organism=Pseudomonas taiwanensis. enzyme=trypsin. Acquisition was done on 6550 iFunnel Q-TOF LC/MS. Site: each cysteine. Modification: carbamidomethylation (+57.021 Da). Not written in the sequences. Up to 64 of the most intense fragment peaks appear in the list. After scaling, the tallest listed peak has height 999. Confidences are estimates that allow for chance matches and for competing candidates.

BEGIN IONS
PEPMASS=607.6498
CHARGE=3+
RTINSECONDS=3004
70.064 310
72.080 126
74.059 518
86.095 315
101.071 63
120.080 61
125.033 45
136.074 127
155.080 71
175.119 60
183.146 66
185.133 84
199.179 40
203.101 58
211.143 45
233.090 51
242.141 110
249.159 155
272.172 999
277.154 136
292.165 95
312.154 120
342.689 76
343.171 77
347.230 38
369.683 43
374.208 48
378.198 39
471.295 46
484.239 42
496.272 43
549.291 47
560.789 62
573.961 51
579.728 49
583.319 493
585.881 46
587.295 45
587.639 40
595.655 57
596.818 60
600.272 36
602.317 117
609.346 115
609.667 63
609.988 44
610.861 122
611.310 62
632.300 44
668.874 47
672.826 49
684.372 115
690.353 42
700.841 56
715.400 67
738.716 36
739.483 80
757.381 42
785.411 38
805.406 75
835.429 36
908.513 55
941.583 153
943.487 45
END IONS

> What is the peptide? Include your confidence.
1. LPIYLDYSATTPVDPR (99%)

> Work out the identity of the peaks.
{"70.064": "imm(P)", "72.080": "imm(V)", "74.059": "imm(T)", "86.095": "imm(L/I)", "136.074": "imm(Y)", "175.119": "y1", "183.146": "a2", "203.101": "internal TT", "211.143": "b2", "249.159": "internal IY-CO", "272.172": "y2", "277.154": "internal IY", "292.165": "y5^2", "312.154": "internal PVD", "342.689": "y6^2", "374.208": "internal PIY", "583.319": "y5", "602.317": "internal PIYLD", "684.372": "y6", "715.400": "b6", "785.411": "y7", "943.487": "y9"}

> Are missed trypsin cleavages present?
There are none.

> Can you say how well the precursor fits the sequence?
A theoretical m/z of 607.6525 puts the error at -4.4 ppm.

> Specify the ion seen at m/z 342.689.
m/z 342.689 is y6^2: the last 6 residues (TPVDPR), charge 2+.

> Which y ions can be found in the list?
y1, y2, y5, y6, y7 and y9.